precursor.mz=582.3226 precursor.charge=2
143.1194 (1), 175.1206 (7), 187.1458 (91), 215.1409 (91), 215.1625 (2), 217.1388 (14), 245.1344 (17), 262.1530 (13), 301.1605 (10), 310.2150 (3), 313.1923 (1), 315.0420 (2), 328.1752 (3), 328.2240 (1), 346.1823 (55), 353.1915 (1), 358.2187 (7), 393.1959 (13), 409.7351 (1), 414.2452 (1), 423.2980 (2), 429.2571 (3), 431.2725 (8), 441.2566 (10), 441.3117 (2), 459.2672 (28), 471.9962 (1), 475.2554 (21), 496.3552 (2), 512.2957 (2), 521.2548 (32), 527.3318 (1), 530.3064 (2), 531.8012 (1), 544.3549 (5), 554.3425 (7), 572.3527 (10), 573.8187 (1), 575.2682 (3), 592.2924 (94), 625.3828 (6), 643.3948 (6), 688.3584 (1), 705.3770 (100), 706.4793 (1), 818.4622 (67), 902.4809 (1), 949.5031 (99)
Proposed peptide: TLMLLAQMSR
How sure: 99%
Next best: none found
Modified residues: none | Molecular formula: C49H90N14O14S2 | Monoisotopic mass: 1162.6202 Da | Mass error: +8.9 ppm | Matched intensity: 96% | Bonds covered: 9 of 9 | Protein: Interferon alpha-1/13 (IFNA1, P01562) | Residues: 37-46 | Taxon: Homo sapiens | Precursor neutral mass: 1162.631 Da | Stretches of unproven order: none
Peak labels:
* 175.1206 = y1
* 262.1530 = y2
* 393.1959 = y3
* 521.2548 = y4
* 592.2924 = y5
* 705.3770 = y6
* 353.1915 = y6^2
* 818.4622 = y7
* 409.7351 = y7^2
* 949.5031 = y8
* 475.2554 = y8^2
* 531.8012 = y9^2
* 215.1409 = b2
* 346.1823 = b3
* 459.2672 = b4
* 572.3527 = b5
* 643.3948 = b6
* 575.2682 = y5-NH3
* 328.1752 = b3-H2O
* 441.2566 = b4-H2O
* 554.3425 = b5-H2O
* 625.3828 = b6-H2O
* 187.1458 = a2
* 431.2725 = a4
* 544.3549 = a5
* 217.1388 = internal LM-CO
* 245.1344 = internal LM
* 313.1923 = internal LAQ
* 358.2187 = internal LML
* 429.2571 = internal MLLA

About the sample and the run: Species sampled: Homo sapiens. Peptides were generated by digestion with trypsin. How were the ions fragmented? By HCD.